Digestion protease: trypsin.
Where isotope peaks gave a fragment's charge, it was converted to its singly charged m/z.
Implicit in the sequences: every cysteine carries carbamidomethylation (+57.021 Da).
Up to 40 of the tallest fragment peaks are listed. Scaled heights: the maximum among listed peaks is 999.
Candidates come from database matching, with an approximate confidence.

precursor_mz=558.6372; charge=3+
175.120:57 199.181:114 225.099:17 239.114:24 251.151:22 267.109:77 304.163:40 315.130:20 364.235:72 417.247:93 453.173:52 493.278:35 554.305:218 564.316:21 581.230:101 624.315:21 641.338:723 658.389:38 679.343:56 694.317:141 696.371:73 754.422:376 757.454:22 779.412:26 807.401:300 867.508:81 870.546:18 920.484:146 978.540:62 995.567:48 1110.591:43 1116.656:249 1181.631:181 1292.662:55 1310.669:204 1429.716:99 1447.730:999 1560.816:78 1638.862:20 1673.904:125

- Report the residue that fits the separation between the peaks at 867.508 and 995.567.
  The peaks are 128.059 apart, matching glutamine (Q) with residue mass 128.059.

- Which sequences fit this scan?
  LIHEADQLISHIER [0.99]

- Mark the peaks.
  y(1) 175.120, a(2) 199.181, int SH 225.099, int HE-CO 239.114, int IH 251.151, int HE 267.109, y(2) 304.163, int ADQ 315.130, b(3) 364.235, y(3) 417.247, int HEAD 453.173, b(4) 493.278, y(4) 554.305, b(5) 564.316, y(5)-NH3 624.315, y(5) 641.338, b(6) 679.343, y(6) 754.422, b(7) 807.401, y(7) 867.508, b(8) 920.484, y(8)-NH3 978.540, y(8) 995.567, y(9) 1110.591, y(10) 1181.631, y(11)-H2O 1292.662, y(11) 1310.669, y(12)-H2O 1429.716, y(12) 1447.730, y(13) 1560.816, parent 1673.904

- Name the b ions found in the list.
  b3, b4, b5, b6, b7 and b8.

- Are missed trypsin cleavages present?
  There are none.